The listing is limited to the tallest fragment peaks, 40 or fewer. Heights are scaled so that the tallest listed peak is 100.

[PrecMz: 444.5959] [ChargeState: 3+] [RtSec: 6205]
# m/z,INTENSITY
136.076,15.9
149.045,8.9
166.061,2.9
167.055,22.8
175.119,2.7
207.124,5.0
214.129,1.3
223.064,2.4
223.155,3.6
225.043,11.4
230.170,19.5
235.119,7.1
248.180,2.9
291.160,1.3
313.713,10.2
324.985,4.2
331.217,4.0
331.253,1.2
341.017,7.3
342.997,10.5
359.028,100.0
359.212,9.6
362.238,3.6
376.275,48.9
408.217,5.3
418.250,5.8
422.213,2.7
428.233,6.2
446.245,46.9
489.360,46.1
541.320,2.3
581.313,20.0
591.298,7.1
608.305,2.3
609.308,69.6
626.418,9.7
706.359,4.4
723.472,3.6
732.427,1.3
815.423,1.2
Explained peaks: 136.076 = imm(Y); 207.124 = int. PH-CO; 230.170 = whole tag; 235.119 = int. PH; 313.713 = y3(2+); 331.217 = a1; 359.212 = b1; 362.238 = y4(2+); 376.275 = y1; 418.250 = a2; 422.213 = b5(2+); 428.233 = b2-H2O; 446.245 = b2; 489.360 = y2; 581.313 = a3; 591.298 = b3-H2O; 609.308 = b3; 626.418 = y3; 706.359 = b4; 723.472 = y4
Proposed peptide: (+229.16)-ESYPHIK(+229.16), very high
Modifications: a TMT 6/10/11-plex tag on the N-terminus and a TMT 6/10/11-plex tag on K7; Calculated mass: 1330.7651 Da; Bond coverage: 6 of 6; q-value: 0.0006; Protein's organism: Homo sapiens; Observed mass: 1330.766 Da

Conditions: Sample source (organism): Homo sapiens. Sample details: material: lung tissue; clinical group: never-smoker lung adenocarcinoma without EGFR or ALK alteration; extract: tryptic peptides, high-pH reversed-phase fraction, global proteome; fraction: 15. For digestion, trypsin was used. The spectra come from Q Exactive, and fragmentation was by HCD.